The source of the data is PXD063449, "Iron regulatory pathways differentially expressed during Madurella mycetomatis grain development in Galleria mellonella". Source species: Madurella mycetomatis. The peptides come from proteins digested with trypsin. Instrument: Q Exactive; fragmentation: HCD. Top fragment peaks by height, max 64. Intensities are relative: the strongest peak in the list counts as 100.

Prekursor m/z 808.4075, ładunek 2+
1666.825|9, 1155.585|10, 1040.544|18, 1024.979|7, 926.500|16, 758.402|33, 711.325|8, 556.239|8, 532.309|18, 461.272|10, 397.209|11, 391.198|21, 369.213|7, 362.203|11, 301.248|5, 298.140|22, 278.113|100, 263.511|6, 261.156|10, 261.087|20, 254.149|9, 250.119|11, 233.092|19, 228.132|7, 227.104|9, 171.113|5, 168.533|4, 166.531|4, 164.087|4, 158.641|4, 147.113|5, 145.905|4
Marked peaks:
mz,ion
147.113,y1+
261.156,y2+
362.203,y3+
461.272,y4+
532.309,y5+
758.402,y7+
926.500,y9+
1040.544,y11+
278.113,b2+
391.198,b3+
261.087,b2-NH3+
250.119,a2+
171.113,internal AV
227.104,internal PE
228.132,internal NL
298.140,internal APE
397.209,internal PEAV
Peptide: YNLANGGPAPEAVTNK (confidence 99%)
Monoisotopic mass: 1614.8002 Da
Precursor mass error: +0.2 ppm
Cleavages seen: 10 of 15
Protein match: Phosphoglucomutase (MMYC01_201045, A0A175WD44)
Measured neutral mass: 1614.800 Da
Residues whose order the peaks leave open: Y1-N2, A4-N5, P8-A9, P10-E11